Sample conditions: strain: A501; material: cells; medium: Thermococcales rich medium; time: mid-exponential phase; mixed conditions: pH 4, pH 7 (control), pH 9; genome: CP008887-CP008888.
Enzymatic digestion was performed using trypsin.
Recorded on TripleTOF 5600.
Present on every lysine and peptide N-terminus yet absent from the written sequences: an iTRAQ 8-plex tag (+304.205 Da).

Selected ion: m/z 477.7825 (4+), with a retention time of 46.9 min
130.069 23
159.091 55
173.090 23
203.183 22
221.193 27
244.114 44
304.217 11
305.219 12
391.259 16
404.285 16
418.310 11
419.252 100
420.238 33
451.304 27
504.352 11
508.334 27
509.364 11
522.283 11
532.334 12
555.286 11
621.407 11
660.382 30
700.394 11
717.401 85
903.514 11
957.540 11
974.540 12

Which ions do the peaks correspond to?
b1 419.252, b4 717.401, imm W 159.091, b3 660.382, y2 508.334, y1 451.304, a1 391.259, b2 532.334, b6 974.540, a2 504.352, b6-NH3 957.540, y3 621.407, b4-NH3 700.394, b5 903.514

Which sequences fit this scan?
NLQGWAIAELGK (99%)

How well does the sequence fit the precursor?
The m/z calculates to 477.7845, so the error is -4.2 ppm.

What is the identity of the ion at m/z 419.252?
The signal at m/z 419.252 corresponds to b1, namely the first residue (N), charge 1+.